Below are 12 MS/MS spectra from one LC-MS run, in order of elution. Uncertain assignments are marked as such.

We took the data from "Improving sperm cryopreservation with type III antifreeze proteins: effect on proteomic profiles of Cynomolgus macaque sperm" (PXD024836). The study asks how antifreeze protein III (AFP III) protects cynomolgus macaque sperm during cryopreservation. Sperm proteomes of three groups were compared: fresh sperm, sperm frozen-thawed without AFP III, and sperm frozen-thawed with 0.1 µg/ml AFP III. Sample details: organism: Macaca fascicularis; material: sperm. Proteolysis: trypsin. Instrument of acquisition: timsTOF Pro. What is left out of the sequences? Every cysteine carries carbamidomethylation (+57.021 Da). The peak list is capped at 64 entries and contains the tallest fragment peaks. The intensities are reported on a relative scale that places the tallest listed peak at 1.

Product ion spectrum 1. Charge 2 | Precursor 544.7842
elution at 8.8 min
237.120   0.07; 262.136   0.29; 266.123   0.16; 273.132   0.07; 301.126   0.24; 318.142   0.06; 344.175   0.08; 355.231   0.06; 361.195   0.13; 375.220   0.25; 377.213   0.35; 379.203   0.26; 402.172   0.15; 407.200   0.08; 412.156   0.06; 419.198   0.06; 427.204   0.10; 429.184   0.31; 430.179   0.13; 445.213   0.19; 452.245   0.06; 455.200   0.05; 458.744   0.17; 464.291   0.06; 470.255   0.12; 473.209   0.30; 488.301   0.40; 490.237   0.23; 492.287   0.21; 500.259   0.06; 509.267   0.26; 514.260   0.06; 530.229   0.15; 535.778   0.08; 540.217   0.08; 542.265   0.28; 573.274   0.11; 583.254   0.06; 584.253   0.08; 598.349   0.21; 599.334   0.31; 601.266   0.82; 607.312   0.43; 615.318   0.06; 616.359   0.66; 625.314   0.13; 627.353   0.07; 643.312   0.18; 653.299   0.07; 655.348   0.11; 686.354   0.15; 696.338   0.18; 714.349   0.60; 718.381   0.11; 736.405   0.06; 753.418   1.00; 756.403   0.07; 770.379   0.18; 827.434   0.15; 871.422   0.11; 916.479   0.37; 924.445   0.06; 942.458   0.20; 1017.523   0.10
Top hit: SM[Oxidation]VRE[Dehydrated]LIDK
Conf.: moderate
Lower-ranked matches: S[Dehydrated]M[Oxidation]VRELIDK - very low
Fragment matches (best match):
y(2)	262.136
y(3)	375.220
y(4)	488.301
y(5)	599.334
b(4)	490.237
b(5)	601.266
b(6)	714.349
b(7)	827.434
b(8)	942.458
b(4)-NH3	473.209
b(5)-H2O	583.254
b(6)-H2O	696.338
b(8)-H2O	924.445
a(5)	573.274
a(6)	686.354
p-H2O++	535.778

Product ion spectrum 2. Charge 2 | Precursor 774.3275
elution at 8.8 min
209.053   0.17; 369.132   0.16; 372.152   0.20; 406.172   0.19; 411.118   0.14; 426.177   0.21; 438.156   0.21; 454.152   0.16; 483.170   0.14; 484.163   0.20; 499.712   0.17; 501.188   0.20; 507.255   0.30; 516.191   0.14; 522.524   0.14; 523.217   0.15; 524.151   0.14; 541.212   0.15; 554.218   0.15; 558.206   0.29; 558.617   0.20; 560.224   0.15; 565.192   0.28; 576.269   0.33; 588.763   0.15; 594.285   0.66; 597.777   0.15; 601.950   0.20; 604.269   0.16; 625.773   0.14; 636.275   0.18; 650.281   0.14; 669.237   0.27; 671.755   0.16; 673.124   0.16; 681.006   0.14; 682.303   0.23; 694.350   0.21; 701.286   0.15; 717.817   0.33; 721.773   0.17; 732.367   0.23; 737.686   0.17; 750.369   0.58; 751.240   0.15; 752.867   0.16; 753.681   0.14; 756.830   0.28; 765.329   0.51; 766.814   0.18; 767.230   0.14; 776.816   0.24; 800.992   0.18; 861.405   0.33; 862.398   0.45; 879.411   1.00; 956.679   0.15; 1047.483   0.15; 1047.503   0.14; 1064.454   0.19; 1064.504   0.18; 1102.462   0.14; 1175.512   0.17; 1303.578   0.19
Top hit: N[Ammonia-loss]EEQGQEGVSCLSK
Conf.: very low
Fragment matches:
y(4)	507.255
y(5)	594.285
y(7)	750.369
y(8)	879.411
y(10)	1064.504
b(4)	484.163
b(6)	669.237
y(5)-H2O	576.269
y(7)-H2O	732.367
y(8)-H2O	861.405
y(8)-NH3	862.398
y(10)-NH3	1047.483
y(11)-NH3	1175.512
y(12)-H2O	1303.578
b(2)-H2O	209.053
b(5)-NH3	524.151
p-H2O++	765.329

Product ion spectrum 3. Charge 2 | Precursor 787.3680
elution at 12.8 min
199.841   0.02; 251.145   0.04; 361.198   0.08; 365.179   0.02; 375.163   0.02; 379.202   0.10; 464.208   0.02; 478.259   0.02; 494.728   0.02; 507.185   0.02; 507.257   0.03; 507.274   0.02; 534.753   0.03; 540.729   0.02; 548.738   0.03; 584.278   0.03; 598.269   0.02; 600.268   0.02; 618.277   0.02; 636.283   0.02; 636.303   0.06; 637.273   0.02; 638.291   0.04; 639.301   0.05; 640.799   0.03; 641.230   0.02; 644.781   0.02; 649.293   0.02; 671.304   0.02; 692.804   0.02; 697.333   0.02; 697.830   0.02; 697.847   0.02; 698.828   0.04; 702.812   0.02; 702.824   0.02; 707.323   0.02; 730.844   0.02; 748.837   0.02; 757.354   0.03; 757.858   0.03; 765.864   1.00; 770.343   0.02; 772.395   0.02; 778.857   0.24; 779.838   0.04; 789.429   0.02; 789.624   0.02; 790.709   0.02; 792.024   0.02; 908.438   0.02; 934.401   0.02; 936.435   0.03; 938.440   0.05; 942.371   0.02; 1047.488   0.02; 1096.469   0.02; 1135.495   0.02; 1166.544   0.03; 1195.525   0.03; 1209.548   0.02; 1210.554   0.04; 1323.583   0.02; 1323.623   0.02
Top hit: HLQQEK[Carbamyl]ECLMSK
Conf.: high
Mods: carbamylation on K6 | Molecular formula: C64H108N20O22S2 | Backbone bonds with an ion: 7 of 11
Fragment matches:
y(3)	365.179
y(4)	478.259
y(5)	638.291
y(7)	938.440
y(9)	1195.525
y(9)++	598.269
y(10)	1323.583
b(2)	251.145
b(3)	379.202
b(4)	507.257
b(5)	636.303
b(7)	936.435
b(8)	1096.469
b(8)++	548.738
b(9)	1209.548
y(6)-H2O++	375.163
b(3)-H2O	361.198
p-NH3++	778.857

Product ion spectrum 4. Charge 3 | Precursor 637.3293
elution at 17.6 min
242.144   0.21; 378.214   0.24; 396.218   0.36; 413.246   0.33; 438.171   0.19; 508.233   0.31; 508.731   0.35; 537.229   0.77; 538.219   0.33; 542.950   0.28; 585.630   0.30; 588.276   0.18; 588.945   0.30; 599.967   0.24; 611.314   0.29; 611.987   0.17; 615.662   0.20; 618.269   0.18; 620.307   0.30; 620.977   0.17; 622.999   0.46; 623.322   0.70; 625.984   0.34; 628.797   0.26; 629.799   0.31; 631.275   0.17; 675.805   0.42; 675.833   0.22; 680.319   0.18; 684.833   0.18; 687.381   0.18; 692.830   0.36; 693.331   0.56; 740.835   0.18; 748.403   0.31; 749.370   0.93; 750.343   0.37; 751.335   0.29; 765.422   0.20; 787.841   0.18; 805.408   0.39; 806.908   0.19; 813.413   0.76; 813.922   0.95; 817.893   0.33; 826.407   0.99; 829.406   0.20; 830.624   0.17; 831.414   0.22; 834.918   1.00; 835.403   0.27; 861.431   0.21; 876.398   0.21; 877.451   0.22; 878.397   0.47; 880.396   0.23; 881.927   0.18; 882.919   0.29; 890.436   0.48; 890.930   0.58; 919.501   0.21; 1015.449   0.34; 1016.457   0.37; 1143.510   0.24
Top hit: LQK[Carbamyl]LQLQHQNVTCEK
Conf.: high
Mods: carbamylation on K3 | Molecular formula: C80H136N26O26S | Backbone bonds with an ion: 9 of 14
Fragment matches:
y(4)	537.229
y(6)	750.343
y(7)	878.397
y(8)	1015.449
y(8)++	508.233
y(9)	1143.510
y(10)++	628.797
y(11)++	692.830
y(12)++	749.370
y(13)++	834.918
b(2)	242.144
b(3)	413.246
b(11)++	687.381
y(13)-NH3++	826.407
y(14)-NH3++	890.436
b(3)-NH3	396.218
y(8)++ isotope	508.731
y(11)++ isotope	693.331
y(14)-NH3++ isotope	890.930
y(8) isotope	1016.457

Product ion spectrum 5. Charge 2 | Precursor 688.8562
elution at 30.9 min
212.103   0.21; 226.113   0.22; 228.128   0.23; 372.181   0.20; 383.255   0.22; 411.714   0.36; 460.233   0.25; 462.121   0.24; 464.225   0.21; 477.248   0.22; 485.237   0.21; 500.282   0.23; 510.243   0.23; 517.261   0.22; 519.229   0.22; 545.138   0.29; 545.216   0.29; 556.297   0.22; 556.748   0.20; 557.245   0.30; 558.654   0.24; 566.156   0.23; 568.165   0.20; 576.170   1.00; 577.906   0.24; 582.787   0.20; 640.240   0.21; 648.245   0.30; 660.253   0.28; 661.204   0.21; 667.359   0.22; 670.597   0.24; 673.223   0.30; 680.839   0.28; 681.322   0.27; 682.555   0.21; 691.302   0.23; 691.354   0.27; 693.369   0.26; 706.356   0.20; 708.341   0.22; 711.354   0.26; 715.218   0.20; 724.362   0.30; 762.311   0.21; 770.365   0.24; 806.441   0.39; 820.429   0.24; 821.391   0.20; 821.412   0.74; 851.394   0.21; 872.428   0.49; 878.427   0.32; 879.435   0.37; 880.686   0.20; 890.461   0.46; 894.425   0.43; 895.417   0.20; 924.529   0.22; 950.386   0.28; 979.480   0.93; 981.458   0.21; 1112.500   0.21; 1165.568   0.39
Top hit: VINATGPFTDSVR
Conf.: moderate
Fragment matches:
y(6)	724.362
y(7)	821.412
y(8)	878.427
y(9)	979.480
y(11)++	582.787
y(6)-H2O	706.356

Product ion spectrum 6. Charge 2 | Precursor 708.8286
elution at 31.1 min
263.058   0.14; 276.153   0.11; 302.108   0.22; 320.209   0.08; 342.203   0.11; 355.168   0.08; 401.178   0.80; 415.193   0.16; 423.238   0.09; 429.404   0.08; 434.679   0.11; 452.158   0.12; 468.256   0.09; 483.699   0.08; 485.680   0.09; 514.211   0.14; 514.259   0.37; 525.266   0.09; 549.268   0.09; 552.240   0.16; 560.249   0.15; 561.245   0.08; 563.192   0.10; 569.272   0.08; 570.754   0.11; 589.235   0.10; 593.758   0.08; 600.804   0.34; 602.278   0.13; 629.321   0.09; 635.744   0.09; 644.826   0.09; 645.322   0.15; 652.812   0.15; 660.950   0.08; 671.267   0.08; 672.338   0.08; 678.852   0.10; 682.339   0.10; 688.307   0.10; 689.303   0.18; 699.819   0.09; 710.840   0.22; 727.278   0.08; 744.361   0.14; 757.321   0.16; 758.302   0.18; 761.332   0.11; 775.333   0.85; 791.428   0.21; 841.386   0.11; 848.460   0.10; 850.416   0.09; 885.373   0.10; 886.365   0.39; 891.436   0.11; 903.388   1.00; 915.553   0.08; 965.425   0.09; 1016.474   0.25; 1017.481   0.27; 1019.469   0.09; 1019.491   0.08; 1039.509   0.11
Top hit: VDWLQSQN[Ammonia-loss]GVCK
Conf.: very low
Fragment matches:
y(5)	560.249
y(6)	688.307
y(7)	775.333
y(8)	903.388
y(9)	1016.474
b(3)	401.178
b(4)	514.259
y(6)-NH3	671.267
y(7)-H2O	757.321
y(7)-NH3	758.302
y(8)-H2O	885.373
y(8)-NH3	886.365
p-H2O++	699.819
int DW	302.108
int DWL	415.193
y(9) isotope	1017.481

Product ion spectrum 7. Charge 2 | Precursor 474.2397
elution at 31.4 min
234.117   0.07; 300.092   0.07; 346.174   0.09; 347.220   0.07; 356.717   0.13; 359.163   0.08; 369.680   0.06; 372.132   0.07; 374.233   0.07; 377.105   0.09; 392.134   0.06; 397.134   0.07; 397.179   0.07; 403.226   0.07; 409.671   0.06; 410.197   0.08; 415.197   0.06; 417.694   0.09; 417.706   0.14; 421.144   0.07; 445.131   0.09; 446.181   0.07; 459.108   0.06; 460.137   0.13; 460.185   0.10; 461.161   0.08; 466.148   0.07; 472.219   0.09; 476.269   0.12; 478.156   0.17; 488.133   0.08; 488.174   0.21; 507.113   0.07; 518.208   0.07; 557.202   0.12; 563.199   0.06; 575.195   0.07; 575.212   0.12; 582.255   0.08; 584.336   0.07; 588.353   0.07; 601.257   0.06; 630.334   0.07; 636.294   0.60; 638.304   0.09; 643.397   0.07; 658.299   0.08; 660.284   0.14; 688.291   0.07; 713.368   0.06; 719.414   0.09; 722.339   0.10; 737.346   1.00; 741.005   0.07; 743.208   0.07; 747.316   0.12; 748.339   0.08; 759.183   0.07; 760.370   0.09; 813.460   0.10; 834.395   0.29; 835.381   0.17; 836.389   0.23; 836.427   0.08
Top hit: LPTCESLK
Conf.: very high
Mods: only the fixed ones | Molecular formula: C40H70N10O14S | Backbone bonds with an ion: 6 of 7
Fragment matches:
y(4)	476.269
y(5)	636.294
y(6)	737.346
y(7)	834.395
y(7)++	417.706
b(4)	472.219
b(5)	601.257
b(6)	688.291
int TCES	478.156
int PTCE	488.174
int PTCES	575.212

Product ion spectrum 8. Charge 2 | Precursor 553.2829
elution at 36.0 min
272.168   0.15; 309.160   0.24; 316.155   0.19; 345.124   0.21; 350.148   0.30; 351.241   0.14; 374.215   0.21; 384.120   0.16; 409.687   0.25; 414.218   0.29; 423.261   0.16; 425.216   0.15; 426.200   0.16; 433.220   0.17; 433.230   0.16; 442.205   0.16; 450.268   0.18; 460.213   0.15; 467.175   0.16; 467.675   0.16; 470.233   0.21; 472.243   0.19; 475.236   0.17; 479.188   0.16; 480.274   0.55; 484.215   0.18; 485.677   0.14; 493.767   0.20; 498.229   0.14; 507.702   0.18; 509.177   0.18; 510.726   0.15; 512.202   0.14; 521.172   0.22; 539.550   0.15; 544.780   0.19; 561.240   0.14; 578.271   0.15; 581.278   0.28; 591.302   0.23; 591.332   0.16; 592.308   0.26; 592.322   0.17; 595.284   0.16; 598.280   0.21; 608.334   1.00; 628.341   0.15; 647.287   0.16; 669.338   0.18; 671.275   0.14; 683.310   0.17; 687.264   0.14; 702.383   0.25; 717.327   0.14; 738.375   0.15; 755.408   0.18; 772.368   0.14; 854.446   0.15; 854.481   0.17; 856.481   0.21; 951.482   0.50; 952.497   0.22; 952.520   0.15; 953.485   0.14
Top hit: GPN[Ammonia-loss]VFQGYLK
Conf.: moderate
Fragment matches:
y(3)	423.261
y(4)	480.274
y(5)	608.334
y(6)	755.408
y(7)	854.481
y(8)	951.482
b(5)	498.229
b(7)	683.310
y(5)-NH3	591.302
y(6)-NH3	738.375
a(5)	470.233
p-NH3++	544.780

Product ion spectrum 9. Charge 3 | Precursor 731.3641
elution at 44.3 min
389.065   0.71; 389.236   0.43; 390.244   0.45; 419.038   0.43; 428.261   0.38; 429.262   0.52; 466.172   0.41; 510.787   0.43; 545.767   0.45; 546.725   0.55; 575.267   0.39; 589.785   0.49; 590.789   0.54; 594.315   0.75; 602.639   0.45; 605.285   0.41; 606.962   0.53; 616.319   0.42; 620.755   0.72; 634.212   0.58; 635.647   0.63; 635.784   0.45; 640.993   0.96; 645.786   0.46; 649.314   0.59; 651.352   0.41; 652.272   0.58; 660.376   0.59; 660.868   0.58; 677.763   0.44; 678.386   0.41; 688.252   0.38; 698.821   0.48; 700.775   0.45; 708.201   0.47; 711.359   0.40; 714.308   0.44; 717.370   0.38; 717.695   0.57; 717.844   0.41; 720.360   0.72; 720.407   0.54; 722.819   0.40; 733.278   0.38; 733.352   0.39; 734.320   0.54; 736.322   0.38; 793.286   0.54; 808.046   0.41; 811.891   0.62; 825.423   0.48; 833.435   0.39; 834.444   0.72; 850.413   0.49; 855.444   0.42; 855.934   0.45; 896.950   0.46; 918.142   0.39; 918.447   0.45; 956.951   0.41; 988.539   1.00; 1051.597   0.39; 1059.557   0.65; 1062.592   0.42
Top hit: no confident match

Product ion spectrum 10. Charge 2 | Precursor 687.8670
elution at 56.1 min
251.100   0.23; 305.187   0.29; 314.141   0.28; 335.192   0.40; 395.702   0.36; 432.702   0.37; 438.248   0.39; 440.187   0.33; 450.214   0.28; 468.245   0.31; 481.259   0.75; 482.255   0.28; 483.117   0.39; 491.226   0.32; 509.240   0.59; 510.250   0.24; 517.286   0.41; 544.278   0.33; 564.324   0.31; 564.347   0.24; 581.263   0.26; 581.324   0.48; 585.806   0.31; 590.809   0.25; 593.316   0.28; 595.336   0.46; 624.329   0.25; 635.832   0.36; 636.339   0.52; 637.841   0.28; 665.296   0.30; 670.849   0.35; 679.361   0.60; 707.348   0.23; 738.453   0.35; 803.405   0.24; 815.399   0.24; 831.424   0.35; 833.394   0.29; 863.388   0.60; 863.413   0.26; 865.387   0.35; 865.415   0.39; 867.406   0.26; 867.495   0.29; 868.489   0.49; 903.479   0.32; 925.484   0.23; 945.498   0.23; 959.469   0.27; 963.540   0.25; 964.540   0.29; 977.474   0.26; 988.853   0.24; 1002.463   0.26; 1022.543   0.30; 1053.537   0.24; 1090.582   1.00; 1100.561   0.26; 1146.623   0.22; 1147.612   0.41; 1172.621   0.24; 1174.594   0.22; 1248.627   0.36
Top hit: NAVGASHDIHLLK
Conf.: very high
Mods: none | Molecular formula: C60H99N19O18 | Backbone bonds with an ion: 7 of 12
Fragment matches:
y(6)	738.453
y(7)++	438.248
y(9)++	517.286
y(10)	1090.582
y(11)++	595.336
b(9)	865.415
b(10)	1002.463
y(8)-NH3	945.498
y(11)-NH3	1172.621
p-NH3++	679.361

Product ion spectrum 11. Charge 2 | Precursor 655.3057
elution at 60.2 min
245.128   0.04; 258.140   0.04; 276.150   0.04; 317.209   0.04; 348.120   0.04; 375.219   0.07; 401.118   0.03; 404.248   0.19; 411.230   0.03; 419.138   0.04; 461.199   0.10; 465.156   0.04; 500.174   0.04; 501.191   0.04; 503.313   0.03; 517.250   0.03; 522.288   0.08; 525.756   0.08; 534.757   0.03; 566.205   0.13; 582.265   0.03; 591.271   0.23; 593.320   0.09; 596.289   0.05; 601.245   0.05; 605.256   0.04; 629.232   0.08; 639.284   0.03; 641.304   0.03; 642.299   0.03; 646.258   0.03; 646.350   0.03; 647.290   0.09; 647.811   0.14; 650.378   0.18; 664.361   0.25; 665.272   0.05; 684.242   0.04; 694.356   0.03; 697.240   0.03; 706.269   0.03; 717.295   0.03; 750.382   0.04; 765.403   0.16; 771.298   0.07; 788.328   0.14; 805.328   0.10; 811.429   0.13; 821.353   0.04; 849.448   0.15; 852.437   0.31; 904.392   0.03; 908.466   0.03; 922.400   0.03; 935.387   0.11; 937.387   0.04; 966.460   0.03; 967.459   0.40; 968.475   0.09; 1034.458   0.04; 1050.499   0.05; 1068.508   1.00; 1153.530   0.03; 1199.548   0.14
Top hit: GVMD[Dehydrated]NFAAFVEK
Conf.: high
Mods: dehydration on D4 | Molecular formula: C60H88N14O17S | Backbone bonds with an ion: 7 of 11
Fragment matches:
y(2)	276.150
y(3)	375.219
y(4)	522.288
y(5)	593.320
y(6)	664.361
y(7)	811.429
y(10)	1153.530
b(6)	646.258
b(7)	717.295
b(8)	788.328
b(9)	935.387
b(10)	1034.458
y(2)-H2O	258.140
y(6)-H2O	646.350
b(6)-NH3	629.232
b(8)-NH3	771.298

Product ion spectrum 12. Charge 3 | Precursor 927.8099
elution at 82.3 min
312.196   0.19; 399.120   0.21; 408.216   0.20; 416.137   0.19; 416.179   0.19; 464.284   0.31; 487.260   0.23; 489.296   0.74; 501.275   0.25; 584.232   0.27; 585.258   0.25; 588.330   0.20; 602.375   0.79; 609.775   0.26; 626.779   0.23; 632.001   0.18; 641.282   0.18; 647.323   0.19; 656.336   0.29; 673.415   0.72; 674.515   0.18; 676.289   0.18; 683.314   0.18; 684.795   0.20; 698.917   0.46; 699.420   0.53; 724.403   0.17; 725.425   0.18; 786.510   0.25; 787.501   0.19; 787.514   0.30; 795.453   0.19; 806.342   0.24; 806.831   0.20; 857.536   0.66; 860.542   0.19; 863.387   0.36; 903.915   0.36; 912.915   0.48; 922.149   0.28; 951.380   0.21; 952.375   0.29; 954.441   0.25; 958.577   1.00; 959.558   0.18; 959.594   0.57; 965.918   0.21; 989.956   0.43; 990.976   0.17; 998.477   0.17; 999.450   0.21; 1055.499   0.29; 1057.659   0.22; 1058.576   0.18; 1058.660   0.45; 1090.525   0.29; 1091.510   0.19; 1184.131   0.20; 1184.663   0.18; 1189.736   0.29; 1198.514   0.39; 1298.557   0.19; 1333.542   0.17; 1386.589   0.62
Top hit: N[Deamidated]DANPETHAFVTSPEIVTALAIAGTLK
Conf.: low
Lower-ranked matches: NDAN[Deamidated]PETHAFVTSPEIVTALAIAGTLK - very low
Fragment matches (best match):
y(5)	489.296
y(6)	602.375
y(7)	673.415
y(8)	786.510
y(9)	857.536
y(10)	958.577
y(11)	1057.659
y(14)++	698.917
b(4)	416.137
b(9)	951.380
b(12)	1298.557
b(15)++	806.342
b(19)++	998.477
b(21)++	1090.525
b(4)-NH3	399.120
b(12)-NH3++	641.282
b(13)-NH3++	684.795
b(17)-NH3++	903.915
b(18)-NH3++	954.441
b(19)-NH3++	989.956
p-NH3+++	922.149
y(14)++ isotope	699.420